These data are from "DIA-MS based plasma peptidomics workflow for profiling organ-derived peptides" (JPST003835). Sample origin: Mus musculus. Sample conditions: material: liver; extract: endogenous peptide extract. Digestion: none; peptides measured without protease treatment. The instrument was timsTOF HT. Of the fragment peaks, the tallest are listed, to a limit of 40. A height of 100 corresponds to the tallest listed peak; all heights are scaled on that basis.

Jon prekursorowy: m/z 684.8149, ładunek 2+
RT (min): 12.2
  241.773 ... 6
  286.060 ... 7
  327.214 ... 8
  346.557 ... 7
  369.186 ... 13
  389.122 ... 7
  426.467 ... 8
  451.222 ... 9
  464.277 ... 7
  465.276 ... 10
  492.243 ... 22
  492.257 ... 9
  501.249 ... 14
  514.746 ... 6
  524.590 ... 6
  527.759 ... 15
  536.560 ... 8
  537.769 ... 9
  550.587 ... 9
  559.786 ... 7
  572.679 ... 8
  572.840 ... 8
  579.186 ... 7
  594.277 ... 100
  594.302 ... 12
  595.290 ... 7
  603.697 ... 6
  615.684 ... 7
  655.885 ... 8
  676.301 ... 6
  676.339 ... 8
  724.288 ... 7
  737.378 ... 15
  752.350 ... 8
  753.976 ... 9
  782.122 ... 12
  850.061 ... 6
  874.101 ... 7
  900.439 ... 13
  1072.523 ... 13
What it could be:
1. RGLHGTDYTADY: very high, 99%
Modifications: none
Chemical formula: C59H85N17O21
Calculated monoisotopic mass: 1367.6106 Da
Matched intensity: 50%
Backbone bonds with an ion: 7 of 11
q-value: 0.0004
Species: Mus musculus
Assignments: b3 327.214; b4 464.277; b7 737.378; b7^2 369.186; b8 900.439; b9^2 501.249; b10 1072.523; b11^2 594.277; b9-H2O^2 492.243; b10-H2O^2 527.759; parent-NH3^2 676.301